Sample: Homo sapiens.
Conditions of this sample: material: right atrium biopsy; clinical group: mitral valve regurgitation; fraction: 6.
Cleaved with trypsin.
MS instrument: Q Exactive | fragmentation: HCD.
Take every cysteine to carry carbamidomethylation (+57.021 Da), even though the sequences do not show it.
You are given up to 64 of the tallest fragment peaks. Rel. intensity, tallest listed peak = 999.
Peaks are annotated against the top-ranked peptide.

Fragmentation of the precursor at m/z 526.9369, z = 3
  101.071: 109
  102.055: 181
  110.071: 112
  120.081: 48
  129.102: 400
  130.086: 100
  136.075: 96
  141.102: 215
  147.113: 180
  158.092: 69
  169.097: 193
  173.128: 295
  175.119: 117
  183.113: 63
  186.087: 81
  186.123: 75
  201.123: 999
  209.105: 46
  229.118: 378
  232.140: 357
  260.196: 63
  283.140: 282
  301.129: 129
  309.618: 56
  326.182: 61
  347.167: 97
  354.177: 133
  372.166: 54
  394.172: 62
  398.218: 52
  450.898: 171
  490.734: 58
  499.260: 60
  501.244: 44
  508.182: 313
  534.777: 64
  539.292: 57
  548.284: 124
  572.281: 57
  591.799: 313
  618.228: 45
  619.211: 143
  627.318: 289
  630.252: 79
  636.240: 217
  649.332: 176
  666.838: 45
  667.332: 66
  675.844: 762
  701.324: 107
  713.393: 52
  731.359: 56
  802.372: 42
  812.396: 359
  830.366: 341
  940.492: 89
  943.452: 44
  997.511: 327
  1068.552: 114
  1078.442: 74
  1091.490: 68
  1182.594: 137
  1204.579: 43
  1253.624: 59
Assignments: y1 +K (147.113), y2 +I (260.196), y4 +CQ (548.284), y5 +T (649.332), y6 +Y (812.396), y7 +K (940.492), y8 +G (997.511), y8(2+) (499.260), y9 +A (1068.552), y9(2+) (534.777), y10 +N (1182.594), y10(2+) (591.799), y11 +A (1253.624), y11(2+) (627.318), y12(2+) +P (675.844), y12(3+) (450.898), b2 +VE (229.118), y1-H2O (129.102), y1-NH3 (130.086), y12-H2O(2+) (666.838), y12-NH3(2+) (667.332), y13-H2O(2+) (731.359), a2 (201.123), PA-CO internal (141.102), AN-CO internal (158.092), PA internal (169.097), AN internal (186.087), GK internal (186.123), PAN internal (283.140), PANA internal (354.177), PANAGK internal (539.292), Q immonium (101.071), E immonium (102.055), Y immonium (136.075)
Shortlist:
  VEPANAGKYTCQIK, confident, 99%
Mass error: +1.1 ppm; Cleavages seen: 11 of 13; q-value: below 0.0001; Source protein: Titin (TTN, Q8WZ42); Position in protein: 8482-8495; Species: Homo sapiens